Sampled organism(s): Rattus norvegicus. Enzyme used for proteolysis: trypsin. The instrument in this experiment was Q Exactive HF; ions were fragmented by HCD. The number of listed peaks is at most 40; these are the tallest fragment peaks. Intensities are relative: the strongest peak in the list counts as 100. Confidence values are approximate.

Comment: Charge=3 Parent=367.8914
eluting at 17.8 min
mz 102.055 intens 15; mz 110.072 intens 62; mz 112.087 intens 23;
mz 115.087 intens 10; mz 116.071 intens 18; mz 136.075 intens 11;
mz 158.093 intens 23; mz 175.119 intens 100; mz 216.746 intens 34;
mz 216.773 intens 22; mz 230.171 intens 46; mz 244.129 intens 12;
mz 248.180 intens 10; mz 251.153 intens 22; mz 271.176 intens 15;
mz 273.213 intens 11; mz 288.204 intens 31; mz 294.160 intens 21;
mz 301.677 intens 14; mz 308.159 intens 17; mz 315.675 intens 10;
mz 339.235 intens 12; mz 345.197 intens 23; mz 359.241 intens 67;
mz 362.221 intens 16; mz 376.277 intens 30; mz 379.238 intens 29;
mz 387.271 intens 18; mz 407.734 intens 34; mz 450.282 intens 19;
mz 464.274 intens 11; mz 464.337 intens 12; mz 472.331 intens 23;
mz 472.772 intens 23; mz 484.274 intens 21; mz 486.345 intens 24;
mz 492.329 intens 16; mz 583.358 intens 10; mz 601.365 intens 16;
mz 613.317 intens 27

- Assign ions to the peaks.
  immonium E = 102.055; immonium R-NH3 = 112.087; y1-NH3 = 158.093; y1 = 175.119; whole tag = 230.171; b2²⁺ = 251.153; y2-NH3 = 271.176; y2 = 288.204; b3²⁺ = 315.675; b1 = 345.197; y3 = 359.241; y6²⁺ = 379.238; b5²⁺ = 407.734; b6²⁺ = 464.274; b2-NH3 = 484.274; y5-H2O = 583.358; y5 = 601.365; b3-NH3 = 613.317

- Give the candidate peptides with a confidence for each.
  (tmt)-DRELALR
Estimated confidence: 99%

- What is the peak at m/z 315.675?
  m/z 315.675, ion b3²⁺, the first 3 residues (DRE), charge 2+.

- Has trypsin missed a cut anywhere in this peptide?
  Number missed: 1, directly after R2.